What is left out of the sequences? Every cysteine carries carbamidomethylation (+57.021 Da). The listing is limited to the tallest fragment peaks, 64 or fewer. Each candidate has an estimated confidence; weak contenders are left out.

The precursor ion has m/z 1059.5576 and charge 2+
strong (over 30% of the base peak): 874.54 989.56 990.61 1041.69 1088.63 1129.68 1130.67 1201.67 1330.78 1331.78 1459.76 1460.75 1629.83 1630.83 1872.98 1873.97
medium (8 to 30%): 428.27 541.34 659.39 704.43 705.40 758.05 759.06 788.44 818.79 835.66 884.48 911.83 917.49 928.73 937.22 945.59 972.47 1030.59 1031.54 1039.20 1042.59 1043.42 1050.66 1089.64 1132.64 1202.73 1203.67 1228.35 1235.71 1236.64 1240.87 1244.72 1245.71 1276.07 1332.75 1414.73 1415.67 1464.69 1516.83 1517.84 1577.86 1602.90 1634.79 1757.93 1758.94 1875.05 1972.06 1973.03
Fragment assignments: 659.39: y6, 788.44: y7, 917.49: y8, 1030.59: y9, 1129.68: y10, 1244.72: y11, 1414.73: y13, 1577.86: y14, 428.27: b4, 541.34: b5, 704.43: b6, 874.54: b8, 989.56: b9, 1088.63: b10, 1201.67: b11, 1330.78: b12, 1459.76: b13, 1516.83: b14, 1629.83: b15, 1757.93: b16, 1872.98: b17, 1972.06: b18, 937.22: b17++ or y17-H2O++, 972.47: b9-NH3 or y18-H2O++, 1050.66: precursor-H2O++, 705.40: b6 isotope, 990.61: b9 isotope, 1089.64: b10 isotope, 1130.67: y10 isotope, 1202.73: b11 isotope, 1245.71: y11 isotope, 1331.78: b12 isotope, 1415.67: y13 isotope, 1460.75: b13 isotope, 1517.84: b14 isotope, 1630.83: b15 isotope, 1758.94: b16 isotope, 1873.97: b17 isotope, 1973.03: b18 isotope
Hits:
* RAAELYGLDVLEEGIQDVK | 0.99
Theoretical neutral mass: 2117.1004 Da; Precursor mass error: +0.1 ppm; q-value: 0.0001; Source protein: Uncharacterized protein (CHLRE_06g261800v5, A0A2K3DMS7); Location: 213-231

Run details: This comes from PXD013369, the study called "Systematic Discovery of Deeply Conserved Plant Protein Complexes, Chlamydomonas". organism=Chlamydomonas reinhardtii. The sample: run type: fraction series; material: whole cells; fraction: 50. Enzyme used for proteolysis: trypsin. Fragmentation | CID. Fragment m/z values are accurate only to about 0.5.